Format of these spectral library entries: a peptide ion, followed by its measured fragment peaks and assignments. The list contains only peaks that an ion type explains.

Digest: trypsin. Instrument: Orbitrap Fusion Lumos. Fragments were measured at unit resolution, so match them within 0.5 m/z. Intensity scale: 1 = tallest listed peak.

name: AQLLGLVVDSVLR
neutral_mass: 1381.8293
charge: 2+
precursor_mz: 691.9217
peakList:
  - [183.09, 0.039, "b2-NH3"]
  - [200.11, 0.184, "b2"]
  - [313.23, 0.216, "b3"]
  - [369.24, 0.023, "y3-H2O"]
  - [426.34, 0.025, "b4"]
  - [466.32, 0.021, "b5-NH3"]
  - [474.34, 0.095, "y4"]
  - [483.32, 0.040, "b5"]
  - [568.44, 0.025, "a6"]
  - [579.42, 0.020, "b6-NH3"]
  - [589.36, 0.085, "y5"]
  - [596.38, 0.037, "b6"]
  - [683.07, 0.020, "precursor-H2O(2+)"]
  - [688.41, 0.236, "y6"]
  - [787.48, 0.343, "y7"]
  - [900.57, 0.178, "y8"]
  - [940.51, 0.026, "y9-NH3"]
  - [957.58, 1.000, "y9"]
  - [1070.66, 0.590, "y10"]
  - [1183.80, 0.420, "y11"]
Reliability: 99%

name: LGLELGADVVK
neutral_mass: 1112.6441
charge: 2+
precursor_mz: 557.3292
peakList:
  - [171.09, 0.107, "b2"]
  - [246.20, 0.046, "y2"]
  - [284.25, 0.111, "b3"]
  - [345.27, 0.049, "y3"]
  - [385.27, 0.077, "a4"]
  - [395.24, 0.046, "b4-H2O"]
  - [413.28, 0.196, "b4"]
  - [442.31, 0.059, "y4-H2O"]
  - [460.33, 0.057, "y4"]
  - [472.32, 0.037, "y9(2+)"]
  - [498.38, 0.068, "a5"]
  - [526.34, 0.046, "b5"]
  - [527.35, 0.018, "b5 13C"]
  - [531.42, 0.064, "y5"]
  - [548.56, 0.054, "precursor-H2O(2+)"]
  - [588.39, 0.871, "y6"]
  - [654.39, 0.014, "b7"]
  - [684.52, 0.031, "y7-NH3"]
  - [701.49, 1.000, "y7"]
  - [769.47, 0.022, "b8"]
  - [812.50, 0.178, "y8-H2O"]
  - [830.52, 0.896, "y8"]
  - [868.49, 0.018, "b9"]
  - [943.58, 0.246, "y9"]
  - [982.59, 0.044, "y10-H2O"]
  - [1000.58, 0.818, "y10"]
Reliability: 99%

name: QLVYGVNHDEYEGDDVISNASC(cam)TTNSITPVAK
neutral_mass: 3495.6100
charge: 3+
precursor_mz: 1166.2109
peakList:
  - [214.25, 0.110, "a2"]
  - [218.24, 0.140, "y2"]
  - [242.32, 0.133, "b2"]
  - [341.32, 0.205, "b3"]
  - [414.41, 0.844, "y4"]
  - [515.44, 0.520, "y5"]
  - [628.47, 0.099, "y6"]
  - [715.55, 0.338, "y7"]
  - [724.56, 0.105, "b12(2+)"]
  - [810.56, 0.097, "b14(2+)"]
  - [829.58, 0.235, "y8"]
  - [868.21, 0.506, "b15(2+)"]
  - [908.69, 0.174, "b16-H2O(2+) or y25(3+)"]
  - [917.61, 0.136, "b16(2+)"]
  - [930.61, 0.310, "y9"]
  - [1009.56, 0.167, "b9-NH3"]
  - [1026.62, 0.102, "b9"]
  - [1031.65, 0.364, "y10"]
  - [1138.60, 0.388, "b10-NH3"]
  - [1155.64, 0.191, "b10"]
  - [1174.57, 0.176, "y11-NH3"]
  - [1191.68, 0.439, "y11"]
  - [1260.68, 0.110, "y12-H2O"]
  - [1278.69, 1.000, "y12"]
  - [1301.66, 0.378, "b11-NH3"]
  - [1318.68, 0.219, "b11"]
  - [1349.75, 0.384, "y13"]
  - [1430.71, 0.349, "b12-NH3"]
  - [1447.72, 0.261, "b12"]
  - [1463.77, 0.363, "y14"]
  - [1487.67, 0.089, "b13-NH3"]
  - [1504.75, 0.089, "b13"]
  - [1550.79, 0.893, "y15"]
  - [1602.72, 0.148, "b14-NH3"]
  - [1619.77, 0.139, "b14"]
  - [1663.88, 0.290, "y16"]
  - [1717.74, 0.518, "b15-NH3"]
  - [1734.74, 0.285, "b15"]
  - [1833.82, 0.298, "b16"]
  - [1929.91, 0.253, "b17-NH3"]
  - [1946.96, 0.206, "b17"]
Reliability: 99%

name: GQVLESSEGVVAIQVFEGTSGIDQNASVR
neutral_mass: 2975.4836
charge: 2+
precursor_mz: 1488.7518
peakList:
  - [186.18, 0.050, "b2"]
  - [285.24, 0.100, "b3"]
  - [361.30, 0.055, "y3"]
  - [398.37, 0.048, "b4"]
  - [432.34, 0.072, "y4"]
  - [510.25, 0.047, "b5-NH3"]
  - [527.38, 0.083, "b5"]
  - [546.40, 0.073, "y5"]
  - [596.38, 0.040, "b6-H2O"]
  - [614.43, 0.058, "b6"]
  - [657.40, 0.062, "y6-NH3"]
  - [674.45, 0.439, "y6"]
  - [683.43, 0.055, "b7-H2O"]
  - [789.50, 0.206, "y7"]
  - [812.49, 0.061, "b8-H2O"]
  - [830.50, 0.056, "b8"]
  - [869.51, 0.083, "b9-H2O"]
  - [887.48, 0.123, "b9"]
  - [902.56, 0.047, "y8"]
  - [958.61, 0.052, "a10"]
  - [959.54, 0.211, "y9"]
  - [968.59, 0.136, "b10-H2O"]
  - [986.58, 0.189, "b10"]
  - [1046.62, 0.250, "y10"]
  - [1057.60, 0.056, "a11"]
  - [1067.64, 0.066, "b11-H2O"]
  - [1085.65, 0.118, "b11"]
  - [1147.70, 0.120, "y11"]
  - [1156.67, 0.117, "b12"]
  - [1186.65, 0.058, "y12-H2O"]
  - [1204.68, 0.636, "y12"]
  - [1251.73, 0.047, "b13-H2O"]
  - [1269.71, 0.084, "b13"]
  - [1315.76, 0.067, "y13-H2O"]
  - [1333.71, 0.374, "y13"]
  - [1397.81, 0.043, "b14"]
  - [1462.76, 0.074, "y14-H2O"]
  - [1480.77, 0.888, "y14"]
  - [1496.89, 0.041, "b15"]
  - [1561.86, 0.048, "y15-H2O"]
  - [1579.86, 0.522, "y15"]
  - [1689.87, 0.331, "y16-H2O"]
  - [1707.89, 1.000, "y16"]
  - [1802.94, 0.062, "y17-H2O"]
  - [1820.99, 0.561, "y17"]
  - [1874.01, 0.074, "y18-H2O"]
  - [1892.00, 0.974, "y18"]
  - [1973.06, 0.049, "y19-H2O"]
  - [1991.09, 0.700, "y19"]
Reliability: 99%

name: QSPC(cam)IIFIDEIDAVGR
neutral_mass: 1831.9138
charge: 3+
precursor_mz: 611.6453
peakList:
  - [232.17, 0.058, "y2"]
  - [331.16, 0.083, "y3"]
  - [402.26, 0.249, "y4"]
  - [455.26, 0.052, "b4-H2O"]
  - [471.33, 0.044, "b8-H2O(2+)"]
  - [473.26, 0.068, "b4"]
  - [480.35, 0.061, "b8(2+)"]
  - [517.31, 0.660, "y5"]
  - [568.24, 0.173, "b5-H2O or y10(2+)"]
  - [586.28, 0.231, "b5"]
  - [630.37, 0.435, "y6"]
  - [631.49, 0.065, "y6 13C"]
  - [681.37, 0.245, "b6-H2O or y12(2+)"]
  - [699.37, 0.383, "b6"]
  - [741.37, 0.047, "y7-H2O"]
  - [759.38, 0.400, "y7"]
  - [818.43, 0.041, "a7"]
  - [828.44, 0.175, "b7-H2O"]
  - [846.45, 0.362, "b7"]
  - [856.47, 0.109, "y8-H2O"]
  - [874.45, 1.000, "y8"]
  - [959.53, 0.072, "b8"]
  - [969.54, 0.059, "y9-H2O"]
  - [987.51, 0.345, "y9"]
  - [1134.60, 0.265, "y10"]
  - [1203.67, 0.084, "b10"]
Reliability: 99%